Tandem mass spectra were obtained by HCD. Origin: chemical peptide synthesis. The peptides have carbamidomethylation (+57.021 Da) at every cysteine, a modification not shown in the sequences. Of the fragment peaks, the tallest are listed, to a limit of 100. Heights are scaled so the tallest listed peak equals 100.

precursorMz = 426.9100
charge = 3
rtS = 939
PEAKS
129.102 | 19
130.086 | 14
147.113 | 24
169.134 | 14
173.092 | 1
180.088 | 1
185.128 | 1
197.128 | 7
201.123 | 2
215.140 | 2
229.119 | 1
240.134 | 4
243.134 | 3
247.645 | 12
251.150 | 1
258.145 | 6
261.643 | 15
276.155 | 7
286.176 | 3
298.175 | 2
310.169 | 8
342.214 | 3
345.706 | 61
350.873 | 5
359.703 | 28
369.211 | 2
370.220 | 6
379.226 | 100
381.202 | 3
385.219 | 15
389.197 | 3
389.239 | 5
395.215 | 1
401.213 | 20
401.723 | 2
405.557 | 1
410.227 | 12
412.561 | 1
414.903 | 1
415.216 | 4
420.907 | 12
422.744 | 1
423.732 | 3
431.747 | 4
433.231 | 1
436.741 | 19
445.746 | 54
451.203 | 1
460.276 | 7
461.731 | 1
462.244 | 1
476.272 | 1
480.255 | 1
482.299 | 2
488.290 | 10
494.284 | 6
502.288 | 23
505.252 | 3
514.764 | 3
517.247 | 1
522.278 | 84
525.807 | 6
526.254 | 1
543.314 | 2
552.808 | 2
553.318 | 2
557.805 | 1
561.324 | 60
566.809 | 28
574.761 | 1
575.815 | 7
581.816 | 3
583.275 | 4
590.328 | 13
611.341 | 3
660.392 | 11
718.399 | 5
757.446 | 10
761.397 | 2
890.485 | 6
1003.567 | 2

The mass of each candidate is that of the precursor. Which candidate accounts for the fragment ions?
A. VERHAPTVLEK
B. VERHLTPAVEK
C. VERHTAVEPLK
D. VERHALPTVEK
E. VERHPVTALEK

Candidate E. Matched b and y ions stand at 16 for A, 14 for B, 10 for C, 14 for D and 23 for E.

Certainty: almost certain, 99%
Explained peaks:
- 129.10: y1-H2O
- 130.09: y1-NH3
- 147.11: y1
- 169.13: int PV-CO
- 173.09: int TA
- 185.13: int AL
- 197.13: int PV
- 201.12: a2
- 215.14: int LE-CO
- 229.12: b2
- 243.13: int LE
- 258.15: y2-H2O
- 261.64: b4(2+)
- 276.16: y2
- 286.18: int TAL
- 298.18: int PVT
- 310.17: b5(2+)
- 350.87: y9(3+)
- 359.70: b6(2+)
- 369.21: int PVTA
- 370.22: y7-H2O(2+)
- 379.23: y7(2+)
- 385.22: b3
- 389.24: y3
- 410.23: b7(2+)
- 415.22: int TALE
- 420.91: p-H2O(3+)
- 436.74: b8-H2O(2+)
- 445.75: b8(2+)
- 460.28: y4
- 482.30: int PVTAL
- 494.28: a4
- 502.29: b9(2+)
- 505.25: b4-NH3
- 522.28: b4
- 525.81: y9(2+)
- 543.31: y5-H2O
- 557.81: b10-H2O(2+)
- 561.32: y5
- 566.81: b10(2+)
- 581.82: y10-NH3(2+)
- 590.33: y10(2+)
- 611.34: int PVTALE
- 660.39: y6
- 718.40: b6
- 757.45: y7
- 890.49: b8
- 1003.57: b9